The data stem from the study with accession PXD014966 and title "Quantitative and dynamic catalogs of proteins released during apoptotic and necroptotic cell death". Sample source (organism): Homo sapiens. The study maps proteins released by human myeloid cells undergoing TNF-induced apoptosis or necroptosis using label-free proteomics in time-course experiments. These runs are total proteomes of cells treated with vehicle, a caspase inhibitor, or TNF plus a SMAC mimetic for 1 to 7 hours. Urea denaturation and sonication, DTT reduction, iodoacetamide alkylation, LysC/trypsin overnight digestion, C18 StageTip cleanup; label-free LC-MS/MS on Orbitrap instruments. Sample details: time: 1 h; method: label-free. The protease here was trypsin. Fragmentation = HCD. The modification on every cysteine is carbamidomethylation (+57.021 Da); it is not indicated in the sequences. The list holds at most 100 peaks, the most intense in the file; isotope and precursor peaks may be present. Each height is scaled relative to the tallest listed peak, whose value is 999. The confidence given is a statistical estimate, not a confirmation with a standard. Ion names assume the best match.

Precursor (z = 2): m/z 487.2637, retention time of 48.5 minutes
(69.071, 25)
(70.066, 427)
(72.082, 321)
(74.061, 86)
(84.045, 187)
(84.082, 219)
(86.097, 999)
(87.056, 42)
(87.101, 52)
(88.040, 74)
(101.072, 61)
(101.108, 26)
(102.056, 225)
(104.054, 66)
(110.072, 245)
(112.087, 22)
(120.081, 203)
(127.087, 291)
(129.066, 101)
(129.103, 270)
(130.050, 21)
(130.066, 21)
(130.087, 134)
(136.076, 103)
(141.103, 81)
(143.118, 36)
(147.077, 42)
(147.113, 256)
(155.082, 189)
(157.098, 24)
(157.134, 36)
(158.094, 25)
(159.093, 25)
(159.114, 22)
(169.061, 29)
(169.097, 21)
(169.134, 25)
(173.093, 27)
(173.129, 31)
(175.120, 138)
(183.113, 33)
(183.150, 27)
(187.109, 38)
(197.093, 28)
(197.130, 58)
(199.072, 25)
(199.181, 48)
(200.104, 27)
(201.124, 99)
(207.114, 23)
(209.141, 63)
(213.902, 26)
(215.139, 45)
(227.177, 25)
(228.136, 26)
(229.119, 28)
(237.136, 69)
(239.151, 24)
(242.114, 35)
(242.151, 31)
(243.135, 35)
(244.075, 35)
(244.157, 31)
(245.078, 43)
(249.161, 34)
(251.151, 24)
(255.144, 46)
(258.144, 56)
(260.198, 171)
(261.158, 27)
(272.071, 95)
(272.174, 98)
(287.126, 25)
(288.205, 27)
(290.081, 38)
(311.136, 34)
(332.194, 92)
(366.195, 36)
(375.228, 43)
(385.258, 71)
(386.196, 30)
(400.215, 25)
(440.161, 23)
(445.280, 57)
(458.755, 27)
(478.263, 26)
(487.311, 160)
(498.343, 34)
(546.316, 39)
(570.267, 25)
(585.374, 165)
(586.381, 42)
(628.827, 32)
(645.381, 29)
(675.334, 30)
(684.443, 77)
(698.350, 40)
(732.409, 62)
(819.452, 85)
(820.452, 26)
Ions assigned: imm P = 70.066 | imm V = 72.082 | imm E-H2O = 84.045 | imm L/I = 86.097 | imm L/I iso1 = 87.101 | a1 = 102.056 | imm R-NH3 = 112.087 | y1-NH3 = 158.094 | y1 = 175.120 | y2-NH3 = 255.144 | b2-H2O = 272.071 | y2 = 272.174 | b2 = 290.081 | y3 = 385.258 | p-H2O²⁺ = 478.263 | y4 = 498.343 | y5 = 585.374 | y5 iso1 = 586.381 | y6 = 684.443
Match: ECVSILPR
Confidence: strong, 90%
Modified residues: only the fixed ones
Formula: C41H72N12O13S
Calculated monoisotopic mass: 972.5063 Da
Precursor error: +6.8 ppm
Bond coverage: 6 of 7
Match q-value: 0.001
Protein: Tumor necrosis factor ligand superfamily member 13B (TNFSF13B, Q9Y275)
Taxon: Homo sapiens
Precursor neutral mass: 972.513 Da
Residues whose order the peaks leave open: E1-C2